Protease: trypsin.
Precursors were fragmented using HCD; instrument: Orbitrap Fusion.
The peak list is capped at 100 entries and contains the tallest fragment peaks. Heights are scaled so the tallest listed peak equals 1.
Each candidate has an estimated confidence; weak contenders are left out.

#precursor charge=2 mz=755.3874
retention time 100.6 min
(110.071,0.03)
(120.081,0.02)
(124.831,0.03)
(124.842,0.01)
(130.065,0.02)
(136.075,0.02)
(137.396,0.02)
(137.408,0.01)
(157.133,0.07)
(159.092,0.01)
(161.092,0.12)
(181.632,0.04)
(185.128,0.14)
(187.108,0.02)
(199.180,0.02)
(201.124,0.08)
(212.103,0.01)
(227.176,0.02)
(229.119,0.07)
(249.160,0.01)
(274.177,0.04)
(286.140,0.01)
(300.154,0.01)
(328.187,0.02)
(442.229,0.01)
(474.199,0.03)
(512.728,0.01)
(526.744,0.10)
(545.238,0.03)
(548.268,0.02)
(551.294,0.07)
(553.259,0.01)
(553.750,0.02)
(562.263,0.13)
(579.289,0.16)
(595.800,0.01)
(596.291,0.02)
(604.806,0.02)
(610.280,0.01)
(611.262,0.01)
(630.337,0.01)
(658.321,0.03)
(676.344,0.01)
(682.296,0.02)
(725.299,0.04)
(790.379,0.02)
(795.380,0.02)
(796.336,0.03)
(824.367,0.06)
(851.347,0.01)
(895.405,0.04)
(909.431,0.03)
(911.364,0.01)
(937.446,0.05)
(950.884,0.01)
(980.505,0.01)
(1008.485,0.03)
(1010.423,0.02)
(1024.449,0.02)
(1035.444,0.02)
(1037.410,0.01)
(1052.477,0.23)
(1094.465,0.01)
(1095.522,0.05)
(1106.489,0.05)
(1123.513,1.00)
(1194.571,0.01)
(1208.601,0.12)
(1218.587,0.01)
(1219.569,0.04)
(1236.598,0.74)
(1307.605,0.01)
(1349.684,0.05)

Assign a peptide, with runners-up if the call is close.
DLVNHPNFDAIIAA [confident]

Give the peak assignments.
161.092 y2, 274.177 y3, 229.119 b2, 328.187 b3, 442.229 b4, 579.289 b5, 676.344 b6, 790.379 b7, 937.446 b8, 1052.477 b9, 526.744 b9 2+, 1123.513 b10, 562.263 b10 2+, 1236.598 b11, 1349.684 b12, 658.321 b6-H2O, 1035.444 b9-NH3, 1106.489 b10-NH3, 553.259 b10-H2O 2+, 553.750 b10-NH3 2+, 1218.587 b11-H2O, 1219.569 b11-NH3, 201.124 a2, 551.294 a5, 1095.522 a10, 1208.601 a11, 157.133 int AI-CO, 185.128 int AI, 199.180 int II-CO, 212.103 int PN, 227.176 int II, 300.154 int DAI, 474.199 int PNFD, 545.238 int PNFDA, 110.071 immonium H, 120.081 immonium F

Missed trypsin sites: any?
Zero missed sites.

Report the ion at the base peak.
That's b10 at m/z 1123.513, in other words the first 10 residues (DLVNHPNFDA), charge 1+.

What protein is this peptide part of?
TSA1-like protein (NAI2, Q9LSB4), residues 604 to 617; it is shared, with other genes numbering 2.

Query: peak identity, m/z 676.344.
m/z 676.344 is identified as b6, representing the first 6 residues (DLVNHP), charge 1+.